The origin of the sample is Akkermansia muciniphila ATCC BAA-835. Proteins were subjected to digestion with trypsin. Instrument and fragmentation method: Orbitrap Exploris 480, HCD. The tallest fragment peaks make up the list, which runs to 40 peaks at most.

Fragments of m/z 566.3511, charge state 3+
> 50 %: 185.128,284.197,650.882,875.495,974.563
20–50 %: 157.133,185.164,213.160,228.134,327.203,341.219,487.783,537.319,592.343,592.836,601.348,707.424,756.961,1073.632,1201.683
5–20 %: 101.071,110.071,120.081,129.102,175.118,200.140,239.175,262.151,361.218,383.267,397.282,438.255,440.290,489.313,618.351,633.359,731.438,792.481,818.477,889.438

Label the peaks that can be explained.
175.118 = y1 | 262.151 = y2 | 361.218 = y3 | 489.313 = y4 | 618.351 = y5 | 731.438 = y6 | 818.477 = y7 | 875.495 = y8 | 438.255 = y8^2 | 974.563 = y9 | 487.783 = y9^2 | 1073.632 = y10 | 537.319 = y10^2 | 1201.683 = y11 | 601.348 = y11^2 | 650.882 = y12^2 | 707.424 = y13^2 | 756.961 = y14^2 | 792.481 = y15^2 | 185.128 = b2 | 284.197 = b3 | 397.282 = b4 | 592.343 = y11-H2O^2 | 592.836 = y11-NH3^2 | 157.133 = a2 | 185.164 = internal-VI-CO | 200.140 = internal-VQ-CO | 213.160 = internal-VI | 228.134 = internal-VQ | 327.203 = internal-VQV | 341.219 = internal-IVQ | 383.267 = internal-AVIV | 440.290 = internal-VIVQ | 101.071 = imm(Q)

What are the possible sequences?
LAVIVQVVGSLEKVSR
Estimated confidence: near certain, 99%

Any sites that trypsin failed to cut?
Cleavage was missed after K13, for a total of 1.